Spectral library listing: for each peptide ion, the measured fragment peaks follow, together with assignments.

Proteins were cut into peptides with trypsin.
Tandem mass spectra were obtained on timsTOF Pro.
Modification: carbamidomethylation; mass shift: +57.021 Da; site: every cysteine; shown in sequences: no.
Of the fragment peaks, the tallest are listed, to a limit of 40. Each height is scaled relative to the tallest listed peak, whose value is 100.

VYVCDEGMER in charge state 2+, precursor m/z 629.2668
(1004.479,100)
(995.388,99) y8
(896.320,89) y7
(736.289,50) y6
(621.271,49) y5
(662.328,45)
(898.322,36)
(571.285,15)
(889.451,14)
(897.350,14)
(263.140,13) b2
(1158.446,13) y9
(235.147,11) a2
(579.808,10)
(596.345,10)
(588.321,9)
(498.701,9)
(426.178,8)
(381.714,8)
(492.225,8) y4
(1142.588,8)
(471.203,8)
(736.313,8)
(891.477,8)
(987.456,8)
(1159.434,8)
(426.055,7)
(407.192,7)
(569.216,7)
(938.448,7)
(441.142,7)
(546.235,7)
(579.793,7)
(767.271,7)
(363.614,6)
(436.195,6)
(997.421,6)
(507.238,6)
(555.242,6)
(414.727,6)
ID confidence: 0.99